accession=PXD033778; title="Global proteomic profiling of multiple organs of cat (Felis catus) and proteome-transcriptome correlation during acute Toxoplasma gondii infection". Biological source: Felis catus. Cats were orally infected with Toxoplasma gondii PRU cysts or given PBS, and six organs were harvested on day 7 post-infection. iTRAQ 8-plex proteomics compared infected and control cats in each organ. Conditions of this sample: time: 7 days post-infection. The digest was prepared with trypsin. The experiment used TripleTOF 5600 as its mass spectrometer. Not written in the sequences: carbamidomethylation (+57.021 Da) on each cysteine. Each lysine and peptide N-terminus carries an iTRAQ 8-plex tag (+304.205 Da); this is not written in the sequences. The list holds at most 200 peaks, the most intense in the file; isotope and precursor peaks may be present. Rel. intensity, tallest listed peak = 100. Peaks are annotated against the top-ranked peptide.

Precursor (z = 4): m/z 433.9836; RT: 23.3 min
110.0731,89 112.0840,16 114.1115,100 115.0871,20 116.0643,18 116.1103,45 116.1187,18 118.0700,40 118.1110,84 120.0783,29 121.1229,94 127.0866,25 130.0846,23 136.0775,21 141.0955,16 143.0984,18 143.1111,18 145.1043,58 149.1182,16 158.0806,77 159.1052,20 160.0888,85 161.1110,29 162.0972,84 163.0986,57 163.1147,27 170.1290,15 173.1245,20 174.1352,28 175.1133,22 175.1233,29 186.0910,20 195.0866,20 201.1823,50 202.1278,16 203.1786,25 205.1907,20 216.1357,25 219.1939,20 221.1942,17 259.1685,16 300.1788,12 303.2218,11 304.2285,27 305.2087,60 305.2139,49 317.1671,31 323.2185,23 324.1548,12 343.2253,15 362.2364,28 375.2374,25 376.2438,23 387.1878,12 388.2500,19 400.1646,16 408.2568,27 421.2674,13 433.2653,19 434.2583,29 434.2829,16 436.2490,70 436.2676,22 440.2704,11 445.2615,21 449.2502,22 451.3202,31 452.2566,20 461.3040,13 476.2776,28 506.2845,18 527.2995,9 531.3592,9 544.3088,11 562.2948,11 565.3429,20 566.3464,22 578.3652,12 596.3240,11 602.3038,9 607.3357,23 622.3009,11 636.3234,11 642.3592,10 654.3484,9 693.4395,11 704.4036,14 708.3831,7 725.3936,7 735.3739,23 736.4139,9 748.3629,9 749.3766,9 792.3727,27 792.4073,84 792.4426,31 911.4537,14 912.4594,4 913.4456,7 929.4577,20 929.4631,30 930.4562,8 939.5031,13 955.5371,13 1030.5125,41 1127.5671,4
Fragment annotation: imm(H) 110.0731, reporter 114.1115, reporter 116.1103, reporter 116.1187, reporter 118.1110, reporter 121.1229, cleaved tag 305.2139, y3 375.2374, a1 408.2568, b1 436.2490, y4 476.2776, a3 578.3652, y5 607.3357, y6 735.3739, y7 792.4073, y8-H2O 911.4537, y8-H2O M+1 912.4594, y8 929.4631, y9 1030.5125, y10 1127.5671
ID: MIGPTHGQMTVTR
Conf.: almost certain, 99%
Molecular formula: C66[13C]7H125N22[15N]O21S2 | Calculated mass: 1731.9067 Da | Precursor error: -0.8 ppm | Matched intensity: 31% | Cleavages seen: 9 of 12 | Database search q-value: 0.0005 | Protein match: Tyrosine-protein kinase (JAK1, A0ABI7Z7G7) | Location: 1090-1102 | Species: Felis catus